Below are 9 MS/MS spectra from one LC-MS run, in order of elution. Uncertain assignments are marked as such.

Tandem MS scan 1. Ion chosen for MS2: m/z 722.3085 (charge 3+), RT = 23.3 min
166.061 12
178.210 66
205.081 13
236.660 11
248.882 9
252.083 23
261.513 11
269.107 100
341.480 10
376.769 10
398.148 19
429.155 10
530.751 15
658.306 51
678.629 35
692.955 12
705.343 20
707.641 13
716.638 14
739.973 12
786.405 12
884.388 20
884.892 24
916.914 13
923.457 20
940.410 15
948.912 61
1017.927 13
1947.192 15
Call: MHEDDEGPGHHHKPGLGEDA (highly likely, 90%)
Chemical formula: C89H129N29O33S
Calculated mass: 2163.9028 Da
Precursor error: +0.4 ppm
Explained intensity: 58%
From protein: Protein S100 (S100A9, F7F8G8)
Location: 94-113
Stretches of unproven order: D4-H11, P14-E18, D19-A20
Ion assignments: 269.107 [b2], 948.912 [y18^2], 658.306 [y7], 678.629 [y19^3], 884.892 [y17^2+i], 923.457 [y9], 884.388 [y17^2], 398.148 [b3], 940.410 [y18-NH3^2], 716.638 [p-NH3^3], 205.081 [y2], 786.405 [y8]

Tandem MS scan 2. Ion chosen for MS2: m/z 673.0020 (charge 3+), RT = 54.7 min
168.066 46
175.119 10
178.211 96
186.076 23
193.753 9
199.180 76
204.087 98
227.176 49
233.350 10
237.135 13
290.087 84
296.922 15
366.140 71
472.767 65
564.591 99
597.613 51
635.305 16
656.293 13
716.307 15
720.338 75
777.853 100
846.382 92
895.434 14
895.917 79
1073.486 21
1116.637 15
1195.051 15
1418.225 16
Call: LIVHN(+0.98)GYC(+57.02)DGRSERNLL (highly likely, 90%)
Chemical formula: C85H137N27O28S
Calculated mass: 2015.9847 Da
Precursor error: -0.3 ppm
Explained intensity: 56%
Stretches of unproven order: G6-D9, G10-L17
Ion assignments: 777.853 [y13^2], 564.591 [y14^3], 846.382 [y14^2], 895.917 [y15^2], 199.180 [a2], 720.338 [y12^2], 472.767 [y8^2], 597.613 [y15^3], 227.176 [b2], 635.305 [y16^3], 237.135 [internal VH]

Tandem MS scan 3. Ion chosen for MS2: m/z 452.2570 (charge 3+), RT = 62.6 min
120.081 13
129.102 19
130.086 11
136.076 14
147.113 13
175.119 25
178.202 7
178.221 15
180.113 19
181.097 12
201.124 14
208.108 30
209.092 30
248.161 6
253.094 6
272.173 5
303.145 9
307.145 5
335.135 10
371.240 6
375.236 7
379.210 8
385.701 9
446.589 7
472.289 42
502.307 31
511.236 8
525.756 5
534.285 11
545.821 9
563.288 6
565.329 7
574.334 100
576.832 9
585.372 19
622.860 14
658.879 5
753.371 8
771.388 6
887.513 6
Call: no confident match

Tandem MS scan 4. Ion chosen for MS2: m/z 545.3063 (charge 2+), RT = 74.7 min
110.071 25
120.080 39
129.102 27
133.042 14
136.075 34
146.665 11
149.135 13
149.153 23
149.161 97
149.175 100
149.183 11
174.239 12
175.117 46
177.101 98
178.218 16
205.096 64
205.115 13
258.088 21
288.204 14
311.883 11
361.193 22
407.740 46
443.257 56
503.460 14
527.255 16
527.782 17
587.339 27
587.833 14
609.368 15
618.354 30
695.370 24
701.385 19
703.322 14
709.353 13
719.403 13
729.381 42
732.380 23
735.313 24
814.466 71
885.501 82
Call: GFALT(-18.01)GSSVIR (highly likely, 85%)
Chemical formula: C49H80N14O14
Calculated mass: 1088.5978 Da
Precursor error: +0.2 ppm
Explained intensity: 46%
From protein: C4b-binding protein alpha chain (EGK_01711, G7MEQ0)
Location: 343-353
Stretches of unproven order: G1-F2, G6-S8
Ion assignments: 177.101 [a2], 885.501 [y9], 814.466 [y8], 205.096 [b2], 443.257 [y9^2], 407.740 [y8^2], 175.117 [y1], 120.080 [imm. F], 618.354 [y6], 701.385 [y7], 703.322 [b8], 288.204 [y2]

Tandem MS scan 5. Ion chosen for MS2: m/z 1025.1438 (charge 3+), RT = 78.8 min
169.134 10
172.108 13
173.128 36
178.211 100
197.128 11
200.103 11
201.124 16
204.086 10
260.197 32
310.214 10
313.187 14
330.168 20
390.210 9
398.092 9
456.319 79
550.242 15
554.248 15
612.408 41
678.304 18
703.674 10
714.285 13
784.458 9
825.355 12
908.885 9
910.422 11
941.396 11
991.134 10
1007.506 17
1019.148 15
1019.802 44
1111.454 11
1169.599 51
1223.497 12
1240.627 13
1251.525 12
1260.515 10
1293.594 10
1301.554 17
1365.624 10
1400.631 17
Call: QALEEFQKEVSSC(+57.02)HC(+57.02)APC(+57.02)QGN(+0.98)GVPVLK (highly likely, 90%)
Chemical formula: C129H205N37O44S3
Calculated mass: 3072.4103 Da
Precursor error: -0.2 ppm
Explained intensity: 39%
Stretches of unproven order: Q1-A2, E4-C15, P17-Q19, G20-N21, G22-V23, P24-V25, L26-K27
Ion assignments: 456.319 [y4], 1169.599 [y11], 612.408 [y6], 260.197 [y2], 554.248 [b5-NH3], 1019.148 [p-H2O^3], 313.187 [b3], 172.108 [a2], 1240.627 [y12], 200.103 [b2], 310.214 [internal PVL], 784.458 [y8], 908.885 [b15-NH3^2]

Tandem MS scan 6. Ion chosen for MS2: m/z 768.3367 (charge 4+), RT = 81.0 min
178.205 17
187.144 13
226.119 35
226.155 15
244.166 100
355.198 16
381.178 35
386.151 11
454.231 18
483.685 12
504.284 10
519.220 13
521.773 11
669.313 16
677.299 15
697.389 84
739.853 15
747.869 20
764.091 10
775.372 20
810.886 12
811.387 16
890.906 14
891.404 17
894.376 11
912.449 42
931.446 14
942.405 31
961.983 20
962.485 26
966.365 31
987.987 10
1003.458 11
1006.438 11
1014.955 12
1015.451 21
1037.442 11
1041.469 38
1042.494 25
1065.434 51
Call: KLFDYC(+57.02)DVPQC(+57.02)AASSFDC(+57.02)GKPQVEPK and an aluminium ion in place of three protons (+23.958 Da), position not fixed by the fragments (about even, 40%)
Ion assignments: 244.166 [y2], 697.389 [y6], 1065.434 [b8], 226.119 [internal PQ], 966.365 [b7], 775.372 [y14^2], 454.231 [internal PQVE], 891.404 [y16^2+i], 355.198 [y3-H2O], 811.387 [y15^2+i], 669.313 [y18^3], 226.155 [y2-H2O], 739.853 [y13^2], 890.906 [y16^2], 483.685 [b7^2], 810.886 [y15^2], 521.773 [y9^2], 386.151 [internal PQC(+57.02)], 1003.458 [y18^2], 1037.442 [a8], 504.284 [b4], 764.091 [p-NH3^4]

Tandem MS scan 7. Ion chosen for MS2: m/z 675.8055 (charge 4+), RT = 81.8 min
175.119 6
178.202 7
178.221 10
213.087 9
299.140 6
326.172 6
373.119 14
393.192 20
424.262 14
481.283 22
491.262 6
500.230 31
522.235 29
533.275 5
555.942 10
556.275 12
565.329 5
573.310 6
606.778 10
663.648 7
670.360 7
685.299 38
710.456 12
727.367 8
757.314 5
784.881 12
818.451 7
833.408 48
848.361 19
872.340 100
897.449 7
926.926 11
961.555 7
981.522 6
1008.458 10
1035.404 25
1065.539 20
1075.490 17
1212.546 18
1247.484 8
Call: C(+39.99)SLRPC(+57.02)DYPDIKHGGLYYESMR (more likely than not, 70%)
Ion assignments: 872.340 [b7], 833.408 [y14^2], 685.299 [y5], 500.230 [b4], 522.235 [y4], 1035.404 [b8], 393.192 [y3], 848.361 [y6], 1212.546 [y10], 1075.490 [y9], 373.119 [internal PC(+57.02)D], 556.275 [y14^3+i], 784.881 [y13^2], 926.926 [b16^2], 1008.458 [b17^2], 606.778 [y10^2], 555.942 [y14^3], 213.087 [internal PD], 727.367 [y12^2], 1247.484 [b10], 175.119 [y1], 326.172 [internal PDI], 757.314 [b6]

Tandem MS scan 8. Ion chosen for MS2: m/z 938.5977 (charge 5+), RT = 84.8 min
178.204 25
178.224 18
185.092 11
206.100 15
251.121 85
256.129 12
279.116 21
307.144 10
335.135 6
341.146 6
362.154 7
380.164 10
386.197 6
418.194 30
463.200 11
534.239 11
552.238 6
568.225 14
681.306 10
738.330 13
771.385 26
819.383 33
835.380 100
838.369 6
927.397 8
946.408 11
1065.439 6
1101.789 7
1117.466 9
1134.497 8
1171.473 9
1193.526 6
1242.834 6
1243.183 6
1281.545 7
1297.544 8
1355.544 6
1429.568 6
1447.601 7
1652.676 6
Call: MFTTAPDQVDKEDEDFQESNKMHSMNGFMYGNQPGLNM(+15.99)C(+57.02)K as its M+1 isotope (highly likely, 85%)
Chemical formula: C196H295N53O69S6
Calculated mass: 4686.9528 Da
Explained intensity: 64%
Stretches of unproven order: M1-F2, T4-E18, S19-Y30, G31-Q33, N37-M38, C39-K40
Ion assignments: 835.380 [y7], 251.121 [a2], 418.194 [y7^2], 771.385 [y7-CH4SO], 279.116 [b2], 568.225 [y4], 738.330 [y6], 946.408 [y8-NH3], 463.200 [b4-H2O], 534.239 [b5-H2O], 380.164 [b3], 307.144 [y2], 681.306 [y5], 1134.497 [y10], 362.154 [b3-H2O], 1281.545 [y22^2], 335.135 [internal YGN], 341.146 [internal PDQ], 386.197 [y7-CH4SO^2]

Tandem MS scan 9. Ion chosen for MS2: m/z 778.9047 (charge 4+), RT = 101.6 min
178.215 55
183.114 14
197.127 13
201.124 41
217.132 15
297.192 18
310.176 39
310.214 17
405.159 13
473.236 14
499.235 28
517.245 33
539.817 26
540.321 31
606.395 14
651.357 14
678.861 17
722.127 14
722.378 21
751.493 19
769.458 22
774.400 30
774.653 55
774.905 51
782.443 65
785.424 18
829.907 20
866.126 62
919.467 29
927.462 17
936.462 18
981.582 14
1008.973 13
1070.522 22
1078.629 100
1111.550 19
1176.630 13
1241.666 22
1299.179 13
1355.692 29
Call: EVKC(+57.02)PFPLRPDN(+0.98)GFVNYPAKPVLYYK (more likely than not, 70%); alternatively EVKC(+57.02)PFPLRPDNGFVN(+0.98)YPAKPVLYYK (less likely, 10%)
The peaks do not settle the modification site.
Ion assignments, taking the likeliest candidate: 1078.629 [y9], 782.443 [y6], 866.126 [y22^3], 774.653 [p-NH3^4], 774.905 [p-NH3^4+i], 201.124 [a2], 310.176 [y2], 517.245 [b4], 540.321 [y9^2+i], 774.400 [p-H2O^4], 919.467 [y23^3], 499.235 [b4-H2O], 539.817 [y9^2], 829.907 [b14^2], 936.462 [b16^2], 297.192 [internal PAK], 310.214 [internal PVL], 927.462 [b16-H2O^2], 981.582 [y8], 606.395 [internal PAKPVL], 473.236 [y3], 1008.973 [b17-H2O^2], 405.159 [internal C(+57.02)PF], 197.127 [internal PV], 1176.630 [y20^2]

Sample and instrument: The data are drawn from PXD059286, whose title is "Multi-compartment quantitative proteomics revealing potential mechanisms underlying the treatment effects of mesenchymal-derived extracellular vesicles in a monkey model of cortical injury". Sample: Macaca mulatta. Sample conditions: material: depleted plasma; health: cortical injury of primary motor cortex; time: 14 days after injury (before second infusion). enzyme=trypsin. Mass spectrometer: Orbitrap Fusion Lumos. Fragmentation method: HCD.